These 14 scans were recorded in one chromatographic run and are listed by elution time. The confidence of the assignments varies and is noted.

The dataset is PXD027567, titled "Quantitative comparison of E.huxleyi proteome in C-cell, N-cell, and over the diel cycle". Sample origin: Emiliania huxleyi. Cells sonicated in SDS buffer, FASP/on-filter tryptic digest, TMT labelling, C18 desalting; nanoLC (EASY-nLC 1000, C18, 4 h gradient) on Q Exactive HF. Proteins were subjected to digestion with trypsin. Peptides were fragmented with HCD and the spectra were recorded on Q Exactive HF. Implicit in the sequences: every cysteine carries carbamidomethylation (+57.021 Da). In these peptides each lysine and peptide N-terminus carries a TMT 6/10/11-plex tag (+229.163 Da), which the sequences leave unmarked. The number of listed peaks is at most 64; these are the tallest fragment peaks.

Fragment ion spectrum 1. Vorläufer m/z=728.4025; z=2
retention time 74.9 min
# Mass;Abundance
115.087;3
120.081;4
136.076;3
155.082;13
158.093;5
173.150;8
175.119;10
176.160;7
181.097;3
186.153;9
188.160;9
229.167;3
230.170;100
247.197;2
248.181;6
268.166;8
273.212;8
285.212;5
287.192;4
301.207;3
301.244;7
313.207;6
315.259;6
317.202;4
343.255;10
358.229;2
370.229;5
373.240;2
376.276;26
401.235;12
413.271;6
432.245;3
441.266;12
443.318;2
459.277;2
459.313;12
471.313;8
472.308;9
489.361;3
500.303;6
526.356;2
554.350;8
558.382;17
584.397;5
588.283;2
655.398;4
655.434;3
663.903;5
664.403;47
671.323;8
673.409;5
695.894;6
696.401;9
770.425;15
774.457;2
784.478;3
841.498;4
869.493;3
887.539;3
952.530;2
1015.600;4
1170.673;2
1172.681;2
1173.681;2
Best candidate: LQLAEPGGGGGGGR via the M+1 peak (75%); else something else (25%)
Assignments:
- 230.170: tag ion
- 343.255: b(1)
- 175.119: y(1)
- 471.313: b(2)
- 671.323: y(9)
- 315.259: a(1)
- 158.093: y(1)-NH3
- 584.397: b(3)
- 655.434: b(4)
- 784.478: b(5)
- 443.318: a(2)

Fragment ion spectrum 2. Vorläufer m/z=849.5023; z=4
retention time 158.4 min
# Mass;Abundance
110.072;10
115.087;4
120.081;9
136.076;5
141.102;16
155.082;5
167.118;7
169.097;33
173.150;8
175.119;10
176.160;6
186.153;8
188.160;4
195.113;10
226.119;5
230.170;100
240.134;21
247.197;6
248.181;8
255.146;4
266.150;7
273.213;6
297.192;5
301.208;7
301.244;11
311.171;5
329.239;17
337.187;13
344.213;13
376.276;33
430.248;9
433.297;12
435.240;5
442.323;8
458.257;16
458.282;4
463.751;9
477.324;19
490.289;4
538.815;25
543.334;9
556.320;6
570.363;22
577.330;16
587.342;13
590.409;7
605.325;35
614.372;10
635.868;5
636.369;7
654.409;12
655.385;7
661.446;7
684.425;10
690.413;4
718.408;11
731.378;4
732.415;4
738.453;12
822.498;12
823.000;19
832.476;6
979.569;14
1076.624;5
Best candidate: AELAPAKPAPAPAPAAAAPPPPPAGVVAAAAPR via the M+3 peak (90%)
PTMs: only the fixed ones
Calculated mass: 3390.9546 Da
Matched intensity: 48%
Residues whose order the peaks leave open: P5-K7, P8-A9, P10-A11, P12-A13, P14-P19, P23-V26, A28-P32
Assignments:
- 230.170: tag ion
- 538.815: y(12)^2
- 570.363: b(7)^2
- 240.134: internal-APA
- 823.000: b(13)^2+i
- 979.569: y(11)
- 587.342: y(13)^2
- 337.187: internal-PAPA
- 654.409: b(9)^2
- 822.498: b(13)^2
- 738.453: b(11)^2
- 614.372: b(4)
- 175.119: y(1)
- 543.334: b(3)
- 430.248: b(2)
- 301.208: b(1)
- 636.369: y(14)^2+i
- 266.150: internal-PAP
- 655.385: y(7)
- 273.213: a(1)
- 556.320: y(6)
- 311.171: internal-APAA
- 226.119: internal-PAG
- 635.868: y(14)^2
- 1076.624: y(12)
- 490.289: y(11)^2
- 255.146: y(2)-NH3

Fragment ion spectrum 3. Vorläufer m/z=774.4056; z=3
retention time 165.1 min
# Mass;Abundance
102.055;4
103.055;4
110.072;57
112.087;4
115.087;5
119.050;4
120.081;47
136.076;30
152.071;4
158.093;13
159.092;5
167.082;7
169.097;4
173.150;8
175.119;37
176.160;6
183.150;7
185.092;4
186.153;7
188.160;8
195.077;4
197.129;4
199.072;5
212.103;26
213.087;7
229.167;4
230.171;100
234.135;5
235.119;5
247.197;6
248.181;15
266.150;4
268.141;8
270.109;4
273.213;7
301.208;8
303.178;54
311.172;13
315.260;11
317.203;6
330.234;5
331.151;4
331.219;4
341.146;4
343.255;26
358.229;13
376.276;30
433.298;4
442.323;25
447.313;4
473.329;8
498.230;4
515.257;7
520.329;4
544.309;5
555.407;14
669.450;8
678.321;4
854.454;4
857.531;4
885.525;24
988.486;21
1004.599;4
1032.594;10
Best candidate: LVINSEFYHPNVYPDGAR via the M+1 peak (99%)
PTMs: only the fixed ones
Calculated mass: 2319.1851 Da
Matched intensity: 72%
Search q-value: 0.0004
Protein match: UBC core domain-containing protein (EHUX00137_LOCUS25360, A0A7S3SR27)
Species: Emiliania huxleyi
Residues whose order the peaks leave open: S5-E6, Y8-H9, P10-V12, P14-D15, G16-A17
Assignments:
- 230.171: tag ion
- 110.072: imm H
- 303.178: y(3)
- 120.081: imm F
- 175.119: y(1)
- 136.076: imm Y
- 343.255: b(1)
- 212.103: internal-PN
- 442.323: b(2)
- 885.525: b(6)
- 988.486: y(9)
- 555.407: b(3)
- 158.093: y(1)-NH3
- 311.172: internal-PNV
- 315.260: a(1)
- 1032.594: b(7)
- 669.450: b(4)
- 515.257: y(5)
- 213.087: internal-PD
- 235.119: internal-HP
- 270.109: internal-PDG
- 498.230: y(5)-NH3
- 185.092: internal-PD-CO
- 1004.599: a(7)
- 341.146: internal-PDGA
- 102.055: imm E
- 331.151: y(6)-NH3^2
- 678.321: y(6)
- 857.531: a(6)
- 112.087: imm R-NH3

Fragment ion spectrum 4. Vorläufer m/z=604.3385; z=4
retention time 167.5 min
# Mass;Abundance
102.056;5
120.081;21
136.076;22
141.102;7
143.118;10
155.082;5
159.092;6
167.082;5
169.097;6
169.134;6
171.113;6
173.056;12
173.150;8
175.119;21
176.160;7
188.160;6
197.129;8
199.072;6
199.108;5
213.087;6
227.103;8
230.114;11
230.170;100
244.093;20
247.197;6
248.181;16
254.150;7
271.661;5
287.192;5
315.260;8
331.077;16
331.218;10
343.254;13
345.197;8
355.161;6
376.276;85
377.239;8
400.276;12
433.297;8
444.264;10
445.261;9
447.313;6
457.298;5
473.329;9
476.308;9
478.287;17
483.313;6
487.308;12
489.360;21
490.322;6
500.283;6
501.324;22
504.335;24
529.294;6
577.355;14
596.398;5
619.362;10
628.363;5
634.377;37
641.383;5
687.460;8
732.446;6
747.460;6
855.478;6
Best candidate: TFVGLTGLATDM[Oxidation]QTLDQK via the M+1 peak (90%)
PTMs: oxidation on M12
Calculated mass: 2412.2976 Da
Matched intensity: 43%
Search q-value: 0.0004
Protein match: Proteasome subunit beta (EMIHUDRAFT_459379, R1BY62)
Species: Emiliania huxleyi
Residues whose order the peaks leave open: T6-T14
Assignments:
- 230.170: tag ion
- 376.276: y(1)
- 634.377: b(4)
- 504.335: y(2)
- 120.081: imm F
- 478.287: b(2)
- 577.355: b(3)
- 487.308: y(2)-NH3
- 619.362: y(3)
- 331.218: b(1)
- 732.446: y(4)
- 747.460: b(5)

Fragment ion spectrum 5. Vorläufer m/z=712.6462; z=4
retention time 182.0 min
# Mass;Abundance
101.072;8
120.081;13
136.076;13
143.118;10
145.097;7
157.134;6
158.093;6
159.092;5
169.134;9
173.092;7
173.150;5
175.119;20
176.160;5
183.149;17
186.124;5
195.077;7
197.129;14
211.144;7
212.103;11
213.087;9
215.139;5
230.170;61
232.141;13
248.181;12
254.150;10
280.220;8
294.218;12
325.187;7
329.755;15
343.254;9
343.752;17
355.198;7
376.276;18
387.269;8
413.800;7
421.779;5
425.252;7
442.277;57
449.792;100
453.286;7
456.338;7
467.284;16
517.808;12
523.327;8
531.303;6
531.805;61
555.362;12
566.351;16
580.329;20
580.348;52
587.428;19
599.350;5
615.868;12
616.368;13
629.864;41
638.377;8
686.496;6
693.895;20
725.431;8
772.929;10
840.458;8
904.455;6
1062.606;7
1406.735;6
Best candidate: KSVCEPVQTGITAIDSM[Oxidation]IPIGR via the M+1 peak (95%)
PTMs: oxidation on M17
Calculated mass: 2845.5447 Da
Matched intensity: 45%
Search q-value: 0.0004
Protein match: ATP synthase subunit alpha, chloroplastic (atpA, Q4G397)
Species: Emiliania huxleyi
Residues whose order the peaks leave open: S2-V3, T9-G10, I11-I14, D15-M17, P19-I20
Assignments:
- 230.170: tag ion
- 531.805: b(5)^2
- 442.277: y(4)
- 629.864: b(7)^2
- 580.329: b(6)^2
- 693.895: b(8)^2
- 175.119: y(1)
- 587.428: b(1)
- 467.284: b(4)^2
- 232.141: y(2)
- 294.218: b(1)^2
- 555.362: y(5)
- 772.929: b(10)^2
- 387.269: b(3)^2
- 725.431: y(7)-CH4SO
- 840.458: y(8)-CH4SO
- 101.072: imm Q
- 425.252: y(4)-NH3
- 1062.606: b(5)
- 325.187: internal-PVQ
- 158.093: y(1)-NH3
- 904.455: y(8)

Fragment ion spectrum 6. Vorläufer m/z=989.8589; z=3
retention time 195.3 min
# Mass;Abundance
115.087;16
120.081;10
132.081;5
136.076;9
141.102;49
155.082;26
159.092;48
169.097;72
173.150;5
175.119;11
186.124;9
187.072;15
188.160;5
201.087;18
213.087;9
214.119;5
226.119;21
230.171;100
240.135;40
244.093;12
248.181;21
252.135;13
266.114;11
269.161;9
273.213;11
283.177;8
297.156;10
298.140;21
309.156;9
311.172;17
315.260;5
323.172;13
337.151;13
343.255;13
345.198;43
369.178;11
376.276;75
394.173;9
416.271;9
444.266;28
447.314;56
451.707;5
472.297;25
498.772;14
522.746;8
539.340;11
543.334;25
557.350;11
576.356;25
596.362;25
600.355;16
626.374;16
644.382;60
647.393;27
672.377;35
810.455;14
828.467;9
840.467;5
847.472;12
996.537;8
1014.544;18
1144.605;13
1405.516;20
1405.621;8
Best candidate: LEATPSWLGEGPAAAAAPAEAEAEAK via the M+1 peak (90%)
PTMs: only the fixed ones
Calculated mass: 2965.5439 Da
Matched intensity: 53%
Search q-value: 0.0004
Residues whose order the peaks leave open: P5-S6, L8-A17, P18-E20, A21-E22
Assignments:
- 230.171: tag ion
- 376.276: y(1)
- 644.382: b(4)
- 447.314: y(2)
- 159.092: imm W
- 240.135: internal-PAA
- 647.393: y(4)
- 576.356: y(3)
- 543.334: b(3)
- 472.297: b(2)
- 226.119: internal-GPA
- 298.140: internal-PAE
- 1014.544: b(7)
- 311.172: internal-PAAA
- 626.374: b(4)-H2O
- 810.455: b(6)-H2O
- 1144.605: y(9)
- 343.255: b(1)
- 244.093: internal-GEG
- 847.472: y(6)
- 369.178: internal-APAE
- 297.156: internal-GPAA
- 828.467: b(6)
- 996.537: b(7)-H2O
- 214.119: internal-AAA
- 315.260: a(1)

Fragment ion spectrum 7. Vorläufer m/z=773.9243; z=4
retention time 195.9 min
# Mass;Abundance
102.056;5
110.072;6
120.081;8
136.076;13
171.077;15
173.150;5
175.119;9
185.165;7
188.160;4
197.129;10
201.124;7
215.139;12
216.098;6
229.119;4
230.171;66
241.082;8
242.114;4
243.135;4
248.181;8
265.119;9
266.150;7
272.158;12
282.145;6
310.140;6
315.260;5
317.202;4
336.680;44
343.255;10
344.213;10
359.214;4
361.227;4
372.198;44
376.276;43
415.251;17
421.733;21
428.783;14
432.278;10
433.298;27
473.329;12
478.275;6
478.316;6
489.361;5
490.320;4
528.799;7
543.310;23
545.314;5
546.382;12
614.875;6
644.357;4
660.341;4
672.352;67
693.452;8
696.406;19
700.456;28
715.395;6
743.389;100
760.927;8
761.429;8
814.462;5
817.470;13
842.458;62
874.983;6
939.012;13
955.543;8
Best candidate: NAQEAVITSAGADLEYCIVRPGGLK via the M+2 peak (99%)
PTMs: only the fixed ones
Calculated mass: 3089.6585 Da
Matched intensity: 65%
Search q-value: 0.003
Residues whose order the peaks leave open: T8-A10, G11-A12, C17-I18, P21-G22
Assignments:
- 743.389: b(5)
- 672.352: b(4)
- 230.171: tag ion
- 842.458: b(6)
- 376.276: y(1)
- 700.456: y(5)
- 543.310: b(3)
- 696.406: y(10)^2
- 415.251: b(2)
- 428.783: y(6)^2
- 136.076: imm Y
- 817.470: y(12)^2
- 939.012: y(15)^2
- 215.139: internal-IT
- 546.382: y(3)
- 197.129: internal-IT-H2O
- 344.213: b(1)
- 761.429: y(11)^2+i
- 955.543: b(7)
- 760.927: y(11)^2
- 201.124: internal-DL-CO
- 614.875: y(9)^2
- 874.983: y(13)^2
- 715.395: a(5)
- 216.098: internal-SAG
- 478.316: y(7)^2
- 102.056: imm E
- 545.314: y(12)^3
- 814.462: a(6)
- 489.361: y(2)
- 229.119: internal-DL
- 644.357: a(4)
- 243.135: internal-LE

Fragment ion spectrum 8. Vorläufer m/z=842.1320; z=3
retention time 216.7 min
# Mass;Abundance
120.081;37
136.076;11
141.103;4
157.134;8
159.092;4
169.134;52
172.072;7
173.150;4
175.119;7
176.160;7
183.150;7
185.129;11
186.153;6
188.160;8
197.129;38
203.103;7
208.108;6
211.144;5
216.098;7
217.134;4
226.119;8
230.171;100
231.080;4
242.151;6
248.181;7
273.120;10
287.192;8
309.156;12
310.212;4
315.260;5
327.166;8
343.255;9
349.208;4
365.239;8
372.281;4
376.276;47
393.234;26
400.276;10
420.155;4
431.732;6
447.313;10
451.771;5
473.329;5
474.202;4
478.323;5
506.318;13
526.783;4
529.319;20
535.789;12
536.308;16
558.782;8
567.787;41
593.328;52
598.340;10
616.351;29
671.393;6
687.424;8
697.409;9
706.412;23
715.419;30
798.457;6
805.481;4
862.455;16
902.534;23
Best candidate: GLESVM[Oxidation]TNGVLAGFPVIGCK via the M+1 peak (99%)
PTMs: oxidation on M6
Calculated mass: 2522.3642 Da
Matched intensity: 54%
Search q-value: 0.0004
Residues whose order the peaks leave open: T7-F14
Assignments:
- 230.171: tag ion
- 593.328: y(3)
- 376.276: y(1)
- 120.081: imm F
- 715.419: b(5)
- 616.351: b(4)
- 706.412: y(4)
- 902.534: y(6)
- 529.319: b(3)
- 862.455: b(6)
- 536.308: y(2)
- 400.276: b(2)
- 273.120: internal-TNG
- 598.340: b(4)-H2O
- 697.409: b(5)-H2O
- 687.424: a(5)
- 287.192: b(1)
- 242.151: internal-LAG
- 798.457: b(6)-CH4SO
- 451.771: y(6)^2
- 372.281: a(2)
- 420.155: internal-M[Oxidation]TNG
- 310.212: internal-PVI
- 805.481: y(5)

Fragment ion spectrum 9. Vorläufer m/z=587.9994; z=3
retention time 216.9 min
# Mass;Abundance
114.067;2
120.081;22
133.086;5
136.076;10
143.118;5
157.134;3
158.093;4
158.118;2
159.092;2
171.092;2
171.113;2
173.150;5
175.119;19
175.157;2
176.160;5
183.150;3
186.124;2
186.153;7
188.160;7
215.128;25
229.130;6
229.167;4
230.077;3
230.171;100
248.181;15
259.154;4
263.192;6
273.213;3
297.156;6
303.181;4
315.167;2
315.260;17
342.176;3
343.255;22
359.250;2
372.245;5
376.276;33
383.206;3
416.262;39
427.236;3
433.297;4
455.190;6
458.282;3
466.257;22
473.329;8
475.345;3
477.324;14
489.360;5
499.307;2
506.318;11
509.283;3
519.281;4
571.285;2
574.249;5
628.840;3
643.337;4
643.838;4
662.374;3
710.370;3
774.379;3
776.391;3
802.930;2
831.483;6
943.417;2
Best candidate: IYPLDAVFDTK with a sodium ion in place of a proton (+21.982 Da) (unlocalised) (90%)
Protein match: Enoyl-ACP reductase (EMIHUDRAFT_462385, R1DPI9)
Species: Emiliania huxleyi
Assignments:
- 230.171: tag ion
- 376.276: y(1)
- 120.081: imm F
- 466.257: y(6)^2
- 343.255: b(1)
- 315.260: a(1)
- 477.324: y(2)
- 506.318: b(2)
- 136.076: imm Y
- 831.483: b(5)
- 455.190: internal-AVFD[Cation:Na]
- 710.370: y(10)^2
- 628.840: y(9)^2
- 359.250: y(1)-NH3

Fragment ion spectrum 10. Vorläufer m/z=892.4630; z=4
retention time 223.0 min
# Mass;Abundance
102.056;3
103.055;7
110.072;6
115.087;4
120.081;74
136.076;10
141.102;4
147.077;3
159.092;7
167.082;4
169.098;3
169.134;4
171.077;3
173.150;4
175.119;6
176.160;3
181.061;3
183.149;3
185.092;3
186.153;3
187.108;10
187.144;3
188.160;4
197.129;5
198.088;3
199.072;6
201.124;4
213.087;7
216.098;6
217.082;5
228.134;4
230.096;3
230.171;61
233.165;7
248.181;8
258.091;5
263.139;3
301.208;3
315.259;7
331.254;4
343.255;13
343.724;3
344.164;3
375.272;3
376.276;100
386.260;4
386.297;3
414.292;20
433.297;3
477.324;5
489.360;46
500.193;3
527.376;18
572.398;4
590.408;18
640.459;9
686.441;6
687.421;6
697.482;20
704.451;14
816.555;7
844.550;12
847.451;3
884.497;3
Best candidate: LAILGFPCNQFGHQTNEDNSEFLNTLK via the M+1 peak (90%)
PTMs: only the fixed ones
Calculated mass: 3564.8077 Da
Matched intensity: 76%
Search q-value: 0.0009
Residues whose order the peaks leave open: P7-L23
Assignments:
- 376.276: y(1)
- 120.081: imm F
- 230.171: tag ion
- 489.360: y(2)
- 414.292: b(2)
- 697.482: b(5)
- 527.376: b(3)
- 590.408: y(3)
- 704.451: y(4)
- 343.255: b(1)
- 844.550: b(6)
- 640.459: b(4)
- 816.555: a(6)
- 315.259: a(1)
- 110.072: imm H
- 199.072: internal-SE-H2O
- 687.421: y(4)-NH3
- 686.441: y(4)-H2O
- 216.098: internal-TN
- 258.091: internal-PC
- 217.082: internal-SE
- 228.134: internal-LN
- 572.398: y(3)-H2O
- 343.724: y(4)-H2O^2
- 386.297: a(2)
- 198.088: internal-TN-H2O
- 230.096: internal-PC-CO
- 500.193: internal-PCNQ
- 102.056: imm E

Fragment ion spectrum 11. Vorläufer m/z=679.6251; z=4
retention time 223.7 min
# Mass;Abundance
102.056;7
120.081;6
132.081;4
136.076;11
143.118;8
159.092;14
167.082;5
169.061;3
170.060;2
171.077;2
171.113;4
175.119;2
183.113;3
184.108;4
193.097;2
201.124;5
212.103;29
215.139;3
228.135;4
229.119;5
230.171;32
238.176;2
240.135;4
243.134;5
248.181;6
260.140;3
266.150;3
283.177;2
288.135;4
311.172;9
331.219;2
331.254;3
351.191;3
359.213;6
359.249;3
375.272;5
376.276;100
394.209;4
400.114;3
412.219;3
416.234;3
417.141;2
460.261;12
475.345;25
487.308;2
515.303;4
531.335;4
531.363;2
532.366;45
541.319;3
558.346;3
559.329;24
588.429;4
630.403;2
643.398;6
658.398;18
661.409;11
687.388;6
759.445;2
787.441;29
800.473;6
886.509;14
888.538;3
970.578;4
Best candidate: ETVVEVPNVTWDDIGGLEGVK via the M+1 peak (99%)
PTMs: only the fixed ones
Calculated mass: 2713.4580 Da
Matched intensity: 81%
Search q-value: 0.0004
Residues whose order the peaks leave open: P7-I14, G15-L17
Assignments:
- 376.276: y(1)
- 532.366: y(3)
- 230.171: tag ion
- 212.103: internal-PN
- 787.441: b(5)
- 475.345: y(2)
- 559.329: b(3)
- 658.398: b(4)
- 886.509: b(6)
- 159.092: imm W
- 460.261: b(2)
- 661.409: y(4)
- 311.172: internal-VPN
- 143.118: internal-IG-CO
- 102.056: imm E
- 359.213: b(1)
- 643.398: y(4)-H2O
- 243.134: internal-LE
- 201.124: internal-TV
- 229.119: internal-VE
- 531.335: a(3)
- 288.135: internal-TW
- 184.108: internal-PN-CO
- 171.113: internal-IG
- 228.135: internal-IGG
- 359.249: y(1)-NH3
- 183.113: internal-TV-H2O
- 541.319: b(3)-H2O
- 888.538: y(7)
- 260.140: internal-TW-CO
- 215.139: internal-LE-CO
- 412.219: internal-PNVT
- 331.219: a(1)
- 417.141: internal-WDD
- 759.445: a(5)
- 238.176: y(2)^2
- 630.403: a(4)

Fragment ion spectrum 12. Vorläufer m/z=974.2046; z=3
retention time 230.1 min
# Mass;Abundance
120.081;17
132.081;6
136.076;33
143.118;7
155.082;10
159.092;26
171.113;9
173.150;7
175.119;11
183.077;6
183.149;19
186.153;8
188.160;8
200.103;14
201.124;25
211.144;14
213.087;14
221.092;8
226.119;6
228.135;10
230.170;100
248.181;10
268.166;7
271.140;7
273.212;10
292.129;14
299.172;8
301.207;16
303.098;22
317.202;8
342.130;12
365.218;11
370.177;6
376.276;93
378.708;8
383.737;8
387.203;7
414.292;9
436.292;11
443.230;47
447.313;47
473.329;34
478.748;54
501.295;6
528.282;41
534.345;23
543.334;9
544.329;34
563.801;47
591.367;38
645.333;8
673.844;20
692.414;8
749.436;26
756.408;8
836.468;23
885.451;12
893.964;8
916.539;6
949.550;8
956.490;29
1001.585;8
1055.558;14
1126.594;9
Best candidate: SINPDEAVAYGAAVQAAILSGTGSAK via the M+1 peak (99%)
PTMs: only the fixed ones
Calculated mass: 2918.5755 Da
Matched intensity: 48%
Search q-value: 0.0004
Residues whose order the peaks leave open: I2-N3, P4-D5, Y10-I18
Assignments:
- 230.170: tag ion
- 376.276: y(1)
- 447.313: y(2)
- 591.367: y(4)
- 544.329: b(3)
- 136.076: imm Y
- 956.490: b(7)
- 749.436: y(6)
- 836.468: y(7)
- 534.345: y(3)
- 1055.558: b(8)
- 200.103: internal-GAA
- 292.129: internal-AYG
- 342.130: internal-PDE
- 885.451: b(6)
- 1126.594: b(9)
- 317.202: b(1)
- 692.414: y(5)
- 756.408: b(5)
- 299.172: internal-AVQ
- 949.550: y(8)
- 271.140: internal-QAA

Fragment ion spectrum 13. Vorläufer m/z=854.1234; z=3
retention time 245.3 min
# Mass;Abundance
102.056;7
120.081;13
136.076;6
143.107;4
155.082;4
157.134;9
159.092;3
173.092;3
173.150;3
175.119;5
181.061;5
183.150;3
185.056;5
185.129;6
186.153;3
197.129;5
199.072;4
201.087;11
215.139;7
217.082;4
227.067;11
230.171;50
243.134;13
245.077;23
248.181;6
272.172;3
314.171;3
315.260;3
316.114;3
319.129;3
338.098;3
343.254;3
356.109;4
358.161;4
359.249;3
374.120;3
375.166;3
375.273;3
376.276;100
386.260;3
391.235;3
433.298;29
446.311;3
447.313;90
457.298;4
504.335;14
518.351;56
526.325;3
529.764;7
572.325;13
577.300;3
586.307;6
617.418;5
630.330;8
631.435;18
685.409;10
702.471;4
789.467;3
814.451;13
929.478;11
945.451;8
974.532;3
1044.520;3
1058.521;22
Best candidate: INDLEDEIEALEDEALAAK via the M+1 peak (99%)
PTMs: only the fixed ones
Calculated mass: 2558.3369 Da
Matched intensity: 74%
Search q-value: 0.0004
Residues whose order the peaks leave open: I8-E14
Assignments:
- 376.276: y(1)
- 447.313: y(2)
- 518.351: y(3)
- 230.171: tag ion
- 245.077: internal-ED
- 1058.521: b(7)
- 631.435: y(4)
- 243.134: internal-LE
- 814.451: b(5)
- 572.325: b(3)
- 227.067: internal-ED-H2O
- 929.478: b(6)
- 201.087: internal-EA
- 685.409: b(4)
- 157.134: internal-AL-CO
- 102.056: imm E
- 215.139: internal-LE-CO
- 185.129: internal-AL
- 702.471: y(5)
- 217.082: internal-ED-CO
- 457.298: b(2)
- 358.161: internal-DLE
- 356.109: internal-EDE-H2O
- 316.114: internal-DEA
- 173.092: internal-EA-CO
- 314.171: internal-IEA
- 343.254: b(1)
- 374.120: internal-EDE
- 359.249: y(1)-NH3
- 315.260: a(1)

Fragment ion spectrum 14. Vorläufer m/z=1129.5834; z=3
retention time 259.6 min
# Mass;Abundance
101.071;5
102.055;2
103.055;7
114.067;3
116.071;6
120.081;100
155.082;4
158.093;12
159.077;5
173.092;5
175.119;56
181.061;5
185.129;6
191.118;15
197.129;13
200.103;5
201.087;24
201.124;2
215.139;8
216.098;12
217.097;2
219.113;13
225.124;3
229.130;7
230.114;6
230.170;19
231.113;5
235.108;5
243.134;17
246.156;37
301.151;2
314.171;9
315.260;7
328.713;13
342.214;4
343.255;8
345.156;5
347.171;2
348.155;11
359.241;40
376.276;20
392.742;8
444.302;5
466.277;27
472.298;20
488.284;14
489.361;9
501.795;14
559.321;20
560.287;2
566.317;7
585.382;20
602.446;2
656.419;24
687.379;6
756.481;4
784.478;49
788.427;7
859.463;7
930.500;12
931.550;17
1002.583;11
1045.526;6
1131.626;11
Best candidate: LELAQFAELEAFSQFASDLDAATQAELAR via the M+2 peak (99%)
PTMs: only the fixed ones
Calculated mass: 3383.7088 Da
Matched intensity: 82%
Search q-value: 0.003
Protein match: ATP synthase subunit alpha, chloroplastic (atpA, Q4G397)
Species: Emiliania huxleyi
Residues whose order the peaks leave open: L9-L19
Assignments:
- 120.081: imm F
- 175.119: y(1)
- 784.478: b(5)
- 359.241: y(3)
- 246.156: y(2)
- 656.419: b(4)
- 201.087: internal-AE
- 472.298: b(2)
- 585.382: b(3)
- 559.321: y(5)
- 230.170: tag ion
- 931.550: b(6)
- 243.134: internal-EL
- 191.118: internal-FA-CO
- 488.284: y(4)
- 219.113: internal-FA
- 216.098: internal-SQ
- 158.093: y(1)-NH3
- 930.500: y(9)
- 1131.626: b(8)
- 1002.583: b(7)
- 348.155: internal-FAE
- 314.171: internal-ELA
- 215.139: internal-EL-CO
- 343.255: b(1)
- 788.427: y(7)
- 315.260: a(1)
- 859.463: y(8)
- 229.130: y(2)-NH3
- 687.379: y(6)
- 230.114: internal-TQ
- 1045.526: y(10)
- 185.129: internal-LA
- 200.103: internal-AQ
- 235.108: internal-FS
- 173.092: internal-AT
- 101.071: imm Q
- 159.077: internal-AS
- 444.302: a(2)
- 342.214: y(3)-NH3
- 756.481: a(5)
- 155.082: internal-AT-H2O
- 225.124: internal-EL-H2O
- 347.171: internal-AQF
- 217.097: internal-FS-H2O
- 102.055: imm E
- 301.151: internal-ATQ